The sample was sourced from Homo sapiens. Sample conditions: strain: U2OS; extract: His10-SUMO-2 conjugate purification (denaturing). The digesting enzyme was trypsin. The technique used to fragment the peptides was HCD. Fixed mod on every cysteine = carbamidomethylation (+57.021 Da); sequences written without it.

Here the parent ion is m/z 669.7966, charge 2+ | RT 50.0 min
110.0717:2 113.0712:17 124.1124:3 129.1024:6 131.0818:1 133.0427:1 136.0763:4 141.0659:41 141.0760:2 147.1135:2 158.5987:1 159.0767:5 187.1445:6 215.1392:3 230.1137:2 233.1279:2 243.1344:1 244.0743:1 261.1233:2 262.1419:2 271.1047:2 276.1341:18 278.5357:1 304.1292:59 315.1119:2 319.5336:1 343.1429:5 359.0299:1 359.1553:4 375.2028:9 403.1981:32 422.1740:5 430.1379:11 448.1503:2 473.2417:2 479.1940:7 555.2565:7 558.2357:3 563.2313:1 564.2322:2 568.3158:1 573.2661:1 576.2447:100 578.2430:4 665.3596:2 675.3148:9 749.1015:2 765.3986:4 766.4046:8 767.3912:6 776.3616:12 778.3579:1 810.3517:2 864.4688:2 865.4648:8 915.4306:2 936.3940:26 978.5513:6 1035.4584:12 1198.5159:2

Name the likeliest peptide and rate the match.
{"[+43.0058]-PYVCTVPGCDK": 0.99}

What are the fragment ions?
a1	113.0712
y1-H2O	129.1024
imm C(cam)	133.0427
imm Y	136.0763
b1	141.0659
y1	147.1135
y2	262.1419
a2	276.1341
b2	304.1292
PGC internal	315.1119
a3	375.2028
b3	403.1981
y3	422.1740
PGCD internal	430.1379
y4	479.1940
y5-H2O	558.2357
b4	563.2313
y5	576.2447
y6	675.3148
y7	776.3616
y8	936.3940
y9	1035.4584
y10	1198.5159

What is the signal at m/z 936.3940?
The identity of the m/z 936.3940 peak is y8: the last 8 residues (CTVPGCDK), charge 1+.

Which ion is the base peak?
m/z 576.2447 corresponds to y5, i.e. the last 5 residues (PGCDK), charge 1+.

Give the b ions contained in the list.
b1, b2, b3 and b4.